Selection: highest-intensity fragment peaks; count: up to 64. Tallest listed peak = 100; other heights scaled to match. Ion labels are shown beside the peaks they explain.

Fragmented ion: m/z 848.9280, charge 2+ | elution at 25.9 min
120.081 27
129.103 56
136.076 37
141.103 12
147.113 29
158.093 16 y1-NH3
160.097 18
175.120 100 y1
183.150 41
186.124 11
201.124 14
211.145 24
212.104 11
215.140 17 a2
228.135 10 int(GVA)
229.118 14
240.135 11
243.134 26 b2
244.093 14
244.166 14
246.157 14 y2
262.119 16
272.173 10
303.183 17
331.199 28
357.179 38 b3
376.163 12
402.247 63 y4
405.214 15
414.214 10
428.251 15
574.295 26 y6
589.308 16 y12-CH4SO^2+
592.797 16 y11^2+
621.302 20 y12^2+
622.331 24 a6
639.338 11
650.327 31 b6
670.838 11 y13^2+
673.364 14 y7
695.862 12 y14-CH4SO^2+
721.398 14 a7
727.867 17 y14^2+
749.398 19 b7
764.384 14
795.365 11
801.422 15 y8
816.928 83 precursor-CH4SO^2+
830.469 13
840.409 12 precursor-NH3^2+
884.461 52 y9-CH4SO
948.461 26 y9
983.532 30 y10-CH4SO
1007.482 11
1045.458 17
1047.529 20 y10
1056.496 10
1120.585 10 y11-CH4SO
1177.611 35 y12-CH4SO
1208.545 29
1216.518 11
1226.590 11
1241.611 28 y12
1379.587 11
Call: LENVGHVM[Oxidation]QVGDGVAR (99%)
Mods: oxidation on M8 | Elemental formula: C70H117N23O24S | Calculated mass: 1695.8363 Da

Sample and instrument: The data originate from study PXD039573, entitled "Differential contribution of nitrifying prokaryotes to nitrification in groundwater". Sample details: material: groundwater filter biomass (0.2 µm); setting: karstic carbonate rock aquifer groundwater; extract: phenol-chloroform protein extract, in-gel tryptic digest. Cleavage enzyme: trypsin. Instrument and fragmentation method: Q Exactive HF, HCD.